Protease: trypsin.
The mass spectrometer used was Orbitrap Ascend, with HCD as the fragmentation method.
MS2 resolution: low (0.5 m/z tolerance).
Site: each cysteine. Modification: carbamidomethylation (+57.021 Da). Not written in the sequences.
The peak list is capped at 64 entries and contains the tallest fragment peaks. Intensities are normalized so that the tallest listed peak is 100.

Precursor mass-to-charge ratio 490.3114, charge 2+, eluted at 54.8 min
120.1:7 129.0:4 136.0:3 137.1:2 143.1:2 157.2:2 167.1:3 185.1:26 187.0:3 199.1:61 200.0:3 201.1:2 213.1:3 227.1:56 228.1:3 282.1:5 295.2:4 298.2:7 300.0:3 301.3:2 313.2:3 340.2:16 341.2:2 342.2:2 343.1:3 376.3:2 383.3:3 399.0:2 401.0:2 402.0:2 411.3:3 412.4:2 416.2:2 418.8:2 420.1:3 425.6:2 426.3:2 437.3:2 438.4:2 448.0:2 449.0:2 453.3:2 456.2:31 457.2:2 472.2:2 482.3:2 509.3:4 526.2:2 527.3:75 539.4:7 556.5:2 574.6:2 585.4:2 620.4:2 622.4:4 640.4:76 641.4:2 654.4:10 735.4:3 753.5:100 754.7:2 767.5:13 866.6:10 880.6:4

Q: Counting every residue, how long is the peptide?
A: Length: 9 residues.

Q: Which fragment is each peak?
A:
- 185.1: y1 +R[Label:13C(6)15N(4)]
- 456.2: y4 +GVD
- 527.3: y5 +A
- 640.4: y6 +L
- 753.5: y7 +L
- 866.6: y8 +L
- 227.1: b2 +LL
- 340.2: b3 +L
- 453.3: b4 +L
- 167.1: y1-H2O
- 282.1: y2-H2O
- 509.3: y5-H2O
- 622.4: y6-H2O
- 735.4: y7-H2O
- 199.1: a2
- 767.5: a8
- 457.2: y4 M+1
- 641.4: y6 M+1
- 754.7: y7 M+1

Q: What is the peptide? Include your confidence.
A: LLLLAGVDR[Label:13C(6)15N(4)]
Conf.: 0.99

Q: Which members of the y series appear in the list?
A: y1, y4, y5, y6, y7 and y8.

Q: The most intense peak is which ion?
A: Assignment for m/z 753.5: y7, i.e. the last 7 residues (LLAGVDR), charge 1+.